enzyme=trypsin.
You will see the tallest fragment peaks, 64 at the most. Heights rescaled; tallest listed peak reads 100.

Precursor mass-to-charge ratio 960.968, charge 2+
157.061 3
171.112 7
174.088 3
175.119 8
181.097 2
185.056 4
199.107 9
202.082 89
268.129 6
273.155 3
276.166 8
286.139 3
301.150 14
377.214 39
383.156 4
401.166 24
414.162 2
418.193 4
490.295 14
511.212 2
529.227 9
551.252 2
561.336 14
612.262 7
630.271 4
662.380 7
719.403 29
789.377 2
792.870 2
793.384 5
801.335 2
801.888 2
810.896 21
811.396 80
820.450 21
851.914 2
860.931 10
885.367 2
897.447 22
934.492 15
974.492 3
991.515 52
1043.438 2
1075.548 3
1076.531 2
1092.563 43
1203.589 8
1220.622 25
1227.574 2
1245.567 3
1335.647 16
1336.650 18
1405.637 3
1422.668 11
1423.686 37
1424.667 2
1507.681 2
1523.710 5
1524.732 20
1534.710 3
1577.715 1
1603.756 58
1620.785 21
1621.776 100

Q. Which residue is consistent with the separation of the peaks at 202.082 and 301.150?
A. Peak-to-peak difference 99.068; matches valine (V), residue mass 99.068.

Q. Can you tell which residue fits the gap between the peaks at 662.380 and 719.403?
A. For a gap of 57.023, the match is glycine (G), with residue mass 57.021.

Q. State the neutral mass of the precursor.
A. The expression (m/z − 1.00728) × 2 evaluates to 1919.921 Da.

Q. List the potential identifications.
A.
1. SNVPTSDQTGNTGTAITTR (99%)

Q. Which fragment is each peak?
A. 175.119 y1; 276.166 y2; 377.214 y3; 490.295 y4; 561.336 y5; 662.380 y6; 719.403 y7; 820.450 y8; 934.492 y9; 991.515 y10; 1092.563 y11; 1220.622 y12; 1335.647 y13; 1422.668 y14; 1620.785 y16; 810.896 y16^2; 202.082 b2; 301.150 b3; 974.492 y10-17; 1203.589 y12-17; 1603.756 y16-17; 801.888 y16-18^2; 851.914 y17-17^2; 185.056 b2-17; 174.088 a2; 273.155 a3; 171.112 internal-PT-28; 181.097 internal-PT-18; 199.107 internal-PT; 268.129 internal-PTS-18; 286.139 internal-PTS; 401.166 internal-PTSD; 529.227 internal-PTSDQ; 630.271 internal-PTSDQT; 1336.650 y13+i